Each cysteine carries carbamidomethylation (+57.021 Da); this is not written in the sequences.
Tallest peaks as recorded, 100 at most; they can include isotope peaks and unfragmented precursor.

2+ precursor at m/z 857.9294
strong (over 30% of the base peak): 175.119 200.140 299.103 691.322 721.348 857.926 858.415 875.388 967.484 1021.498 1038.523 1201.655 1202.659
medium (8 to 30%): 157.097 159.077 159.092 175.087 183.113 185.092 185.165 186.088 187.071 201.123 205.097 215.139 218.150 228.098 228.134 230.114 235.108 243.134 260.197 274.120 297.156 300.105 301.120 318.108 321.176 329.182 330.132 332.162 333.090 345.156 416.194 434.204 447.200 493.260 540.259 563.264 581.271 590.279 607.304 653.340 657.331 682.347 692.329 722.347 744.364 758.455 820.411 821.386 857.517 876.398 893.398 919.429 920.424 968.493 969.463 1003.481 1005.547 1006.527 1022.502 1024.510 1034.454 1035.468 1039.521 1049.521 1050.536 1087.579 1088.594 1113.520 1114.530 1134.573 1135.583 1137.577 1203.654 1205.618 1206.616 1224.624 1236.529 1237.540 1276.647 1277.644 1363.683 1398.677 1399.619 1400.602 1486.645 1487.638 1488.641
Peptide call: MKACSVAFVNNTASSK
Est. probability: 98%
Modifications: only the fixed ones; Molecular formula: C71H119N21O24S2; Calculated monoisotopic mass: 1713.8178 Da; Explained intensity: 19%; Backbone bonds with an ion: 9 of 15; Precursor neutral mass: 1713.844 Da; Peptide ends: one end was not made by the enzyme
Annotated peaks:
* 321.18 = y3
* 493.26 = y5
* 590.28 = y6-NH3
* 607.30 = y6
* 721.35 = y7
* 722.35 = y7 isotope
* 820.41 = y8
* 967.48 = y9
* 968.49 = y9 isotope
* 1021.50 = y10-NH3
* 1022.50 = y10-NH3 isotope
* 1038.52 = y10
* 1039.52 = y10 isotope
* 1137.58 = y11
* 1224.62 = y12

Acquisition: The digestion used trypsin. For these measurements the instrument was Q Exactive.